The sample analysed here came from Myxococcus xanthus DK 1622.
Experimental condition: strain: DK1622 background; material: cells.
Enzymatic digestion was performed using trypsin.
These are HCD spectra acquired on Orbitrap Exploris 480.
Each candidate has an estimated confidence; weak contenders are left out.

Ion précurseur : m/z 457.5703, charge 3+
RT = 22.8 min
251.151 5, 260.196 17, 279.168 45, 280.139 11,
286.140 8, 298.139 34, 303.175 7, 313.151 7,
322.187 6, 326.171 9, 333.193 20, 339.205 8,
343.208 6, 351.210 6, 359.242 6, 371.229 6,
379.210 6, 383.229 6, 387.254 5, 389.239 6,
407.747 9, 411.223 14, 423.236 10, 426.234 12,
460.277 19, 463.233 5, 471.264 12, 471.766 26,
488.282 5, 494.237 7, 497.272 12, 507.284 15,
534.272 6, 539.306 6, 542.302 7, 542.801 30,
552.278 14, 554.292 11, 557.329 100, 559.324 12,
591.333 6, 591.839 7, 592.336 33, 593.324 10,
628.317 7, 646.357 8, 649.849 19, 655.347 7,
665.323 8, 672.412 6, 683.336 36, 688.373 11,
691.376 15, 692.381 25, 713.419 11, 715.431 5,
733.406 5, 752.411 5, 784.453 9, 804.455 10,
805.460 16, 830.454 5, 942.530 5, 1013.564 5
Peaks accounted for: 260.196 y2 | 279.168 y5++ | 298.139 int PAE | 313.151 b3 | 339.205 int PQL | 371.229 y3-H2O | 389.239 y3 | 411.223 int PAEL | 426.234 b4 | 460.277 y4 | 497.272 b5 | 554.292 b6 | 557.329 y5 | 665.323 b7-H2O | 683.336 b7 | 688.373 y6
Hits:
1. SPQLAGEMPAELK (prob. 0.99)
Chemical formula: C59H99N15O20S
Monoisotopic mass: 1369.6912 Da
Mass error: -1.5 ppm
Share of listed intensity explained: 42%
Backbone bonds with an ion: 9 of 12
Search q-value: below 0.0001
Protein match: Phosphoribosyl transferase domain protein (MXAN_1075, Q1DDD8)
Position in protein: 154-166
Organism: Myxococcus xanthus
Neutral mass: 1369.689 Da
Order not shown by the fragments: S1-Q3, L12-K13